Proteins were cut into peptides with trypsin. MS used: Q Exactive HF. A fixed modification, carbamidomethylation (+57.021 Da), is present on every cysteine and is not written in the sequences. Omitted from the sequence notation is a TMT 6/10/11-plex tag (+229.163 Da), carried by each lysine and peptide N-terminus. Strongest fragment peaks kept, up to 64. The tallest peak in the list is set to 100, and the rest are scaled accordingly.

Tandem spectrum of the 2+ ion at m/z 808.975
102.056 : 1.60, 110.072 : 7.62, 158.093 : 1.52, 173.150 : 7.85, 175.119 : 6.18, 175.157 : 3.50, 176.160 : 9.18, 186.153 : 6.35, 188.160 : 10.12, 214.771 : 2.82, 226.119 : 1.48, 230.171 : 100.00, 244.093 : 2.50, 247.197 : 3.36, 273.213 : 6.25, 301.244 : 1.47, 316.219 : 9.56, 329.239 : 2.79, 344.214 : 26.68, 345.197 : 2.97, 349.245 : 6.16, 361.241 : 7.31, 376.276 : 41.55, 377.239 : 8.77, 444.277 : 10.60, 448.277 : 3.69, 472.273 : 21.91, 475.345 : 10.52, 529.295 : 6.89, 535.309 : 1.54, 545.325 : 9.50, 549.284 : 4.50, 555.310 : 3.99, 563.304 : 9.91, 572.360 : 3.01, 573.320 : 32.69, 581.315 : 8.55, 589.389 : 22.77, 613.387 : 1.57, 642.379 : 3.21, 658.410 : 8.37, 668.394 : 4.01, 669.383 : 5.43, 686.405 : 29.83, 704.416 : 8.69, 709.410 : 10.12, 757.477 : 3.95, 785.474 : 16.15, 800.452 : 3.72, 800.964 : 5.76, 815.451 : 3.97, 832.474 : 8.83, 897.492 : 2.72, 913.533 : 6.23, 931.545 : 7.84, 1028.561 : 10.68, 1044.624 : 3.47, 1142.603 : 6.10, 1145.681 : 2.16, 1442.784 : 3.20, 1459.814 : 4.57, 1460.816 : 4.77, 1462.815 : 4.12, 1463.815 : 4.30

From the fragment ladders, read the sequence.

The precursor's neutral mass is 1615.935 Da, given m/z 808.975 and charge 2+.

y ladder as read from the C-terminus, with water plus a proton (19.018) as the base:
y1 376.276: +357.258 = K(+229.16)
y2 475.345: +99.069 = V
y3 589.389: +114.044 = N
y4 704.416: +115.027 = D
y5 832.474: +128.058 = Q
y6 931.545: +99.071 = V
y7 1044.624: +113.079 = L/I
y8 1145.681: +101.057 = T
Going from the last y ion to the whole peptide (MH+): 471.26 = a gap (could be N + Q, after taking off the terminal +229.16, in either order)

b series, N-terminal residue first, counted from a proton (1.007):
b1 344.214: +343.207 = N with the terminal +229.16
b2 472.273: +128.059 = Q
b3 573.320: +101.047 = T
b4 686.405: +113.085 = L/I
b5 785.474: +99.069 = V
b6 913.533: +128.059 = Q
b7 1028.561: +115.028 = D
b8 1142.603: +114.042 = N
From the final b ion to the whole peptide (MH+ minus water): 456.33 = a gap (could be K(+229.16) + V, in either order)

Match: NQTLVQDNVK, calculated mass 1615.930 Da. Telling L from I takes more than these masses.

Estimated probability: 99%
Fragment matches: whole tag 230.171 | int. QD 244.093 | a1 316.219 | b1 344.214 | y1 376.276 | a2 444.277 | b2 472.273 | y2 475.345 | a3 545.325 | b3-H2O 555.310 | y3-NH3 572.360 | b3 573.320 | y3 589.389 | a4 658.410 | b4-H2O 668.394 | b4-NH3 669.383 | b4 686.405 | y4 704.416 | a5 757.477 | b5 785.474 | y5-NH3 815.451 | y5 832.474 | b6 913.533 | y6 931.545 | b7 1028.561 | y7 1044.624 | b8 1142.603 | y8 1145.681